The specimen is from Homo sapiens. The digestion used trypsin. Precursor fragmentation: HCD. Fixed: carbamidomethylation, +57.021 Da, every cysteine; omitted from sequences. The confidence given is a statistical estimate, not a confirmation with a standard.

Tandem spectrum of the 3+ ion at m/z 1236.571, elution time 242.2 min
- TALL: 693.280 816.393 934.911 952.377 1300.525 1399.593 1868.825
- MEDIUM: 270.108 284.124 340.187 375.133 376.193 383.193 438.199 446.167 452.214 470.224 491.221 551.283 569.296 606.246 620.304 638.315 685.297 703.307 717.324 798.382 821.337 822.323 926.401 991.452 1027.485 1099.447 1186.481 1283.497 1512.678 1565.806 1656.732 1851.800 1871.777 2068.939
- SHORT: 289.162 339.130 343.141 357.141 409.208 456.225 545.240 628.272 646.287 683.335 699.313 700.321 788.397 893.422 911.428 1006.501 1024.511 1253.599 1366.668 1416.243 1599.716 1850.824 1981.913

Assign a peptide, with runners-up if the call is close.
VDCVATGLPNPEISWSLPDGSLVNSFMQSDDSGGR
Match probability: 99%
Lower-ranked matches: nothing close

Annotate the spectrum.
289.162 is y3; 376.193 is y4; 491.221 is y5; 606.246 is y6; 693.280 is y7; 821.337 is y8; 952.377 is y9; 1099.447 is y10; 1186.481 is y11; 1300.525 is y12; 1399.593 is y13; 1512.678 is y14; 1599.716 is y15; 1656.732 is y16; 1868.825 is y18; 934.911 is y18^2; 991.452 is y19^2; 2068.939 is y20; 375.133 is b3; 545.240 is b5; 646.287 is b6; 703.307 is b7; 816.393 is b8; 1027.485 is b10; 1366.668 is b13; 1283.497 is y12-NH3; 926.401 is y18-NH3^2; 628.272 is b6-H2O; 685.297 is b7-H2O; 798.382 is b8-H2O; 788.397 is a8; 270.108 is PDG internal; 340.187 is PEI internal; 357.141 is PDGS internal; 383.193 is LPDG internal; 438.199 is PNPE internal; 446.167 is DCVA internal; 470.224 is PDGSL internal; 551.283 is PNPEI internal; 569.296 is PDGSLV internal; 638.315 is PNPEIS internal

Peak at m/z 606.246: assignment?
You are looking at y6 at m/z 606.246, which corresponds to the last 6 residues (DDSGGR), charge 1+.

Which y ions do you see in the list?
y3, y4, y5, y6, y7, y8, y9, y10, y11, y12, y13, y14, y15, y16, y18, y19 and y20.